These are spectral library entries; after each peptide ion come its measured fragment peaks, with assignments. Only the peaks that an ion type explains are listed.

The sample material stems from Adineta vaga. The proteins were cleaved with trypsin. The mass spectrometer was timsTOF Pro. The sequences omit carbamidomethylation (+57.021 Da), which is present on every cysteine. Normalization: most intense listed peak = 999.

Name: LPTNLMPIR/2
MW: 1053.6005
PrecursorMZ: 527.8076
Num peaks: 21
211.146 37 b2
313.152 37 PTN internal
368.230 40 y3-NH3
385.258 351 y3
398.241 60 a4
426.234 144 b4
462.755 53 y8-NH3++
471.267 334 y8++
499.272 79 y4-NH3
511.322 48 a5
516.297 402 y4
518.806 48 prec-H2O++
519.300 75 prec-NH3++
539.320 52 b5
629.383 351 y5
726.404 49 y6-NH3
743.424 606 y6
826.464 77 y7-H2O
827.440 61 y7-NH3
844.469 999 y7
941.522 298 y8
Posterior probability: 99%

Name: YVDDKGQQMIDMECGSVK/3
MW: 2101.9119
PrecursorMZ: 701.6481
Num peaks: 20
235.142 92 a2
263.140 184 b2
403.689 138 b7++
416.180 81 DDKG internal
550.266 272 y5
660.299 122 b6-H2O
679.311 266 y6
792.334 90 y7-H2O
797.366 114 y14-NH3++
805.871 83 y14++
806.365 275 b7
810.346 300 y7
907.360 107 y8-H2O
911.883 79 y16-H2O++
920.900 557 y16++
925.379 999 y8
934.426 267 b8
970.439 306 y17++
1038.458 253 y9
1065.471 209 b9
Posterior probability: 99%

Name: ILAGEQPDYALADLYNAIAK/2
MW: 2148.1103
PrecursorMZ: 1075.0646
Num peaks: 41
258.109 44 EQ internal
298.213 45 b3
315.129 45 GEQ internal
331.235 56 y3
355.233 35 b4
371.193 124 LAGE internal
386.169 158 AGEQ internal
402.272 58 y4
456.283 104 a5
466.268 74 b5-H2O
484.278 304 b5
516.315 141 y5
584.342 190 a6
594.324 91 b6-H2O
595.308 97 b6-NH3
612.336 999 b6
679.379 176 y6
709.389 36 b7
769.396 99 y14++
769.900 126 y14++ 13C
792.461 131 y7
824.419 133 b8
833.430 137 y15++
907.485 207 y8
926.457 112 y17++
953.471 41 y18-NH3++
961.979 241 y18++
962.478 333 y18++ 13C
978.526 230 y9
987.475 157 b9
1018.518 59 y19++
1058.514 123 b10
1066.059 65 prec-H2O++
1066.552 189 prec-NH3++
1091.605 184 y10
1162.646 134 y11
1171.598 103 b11
1242.631 36 b12
1325.706 34 y12
1326.708 44 y12 13C
1537.786 201 y14
Posterior probability: 99%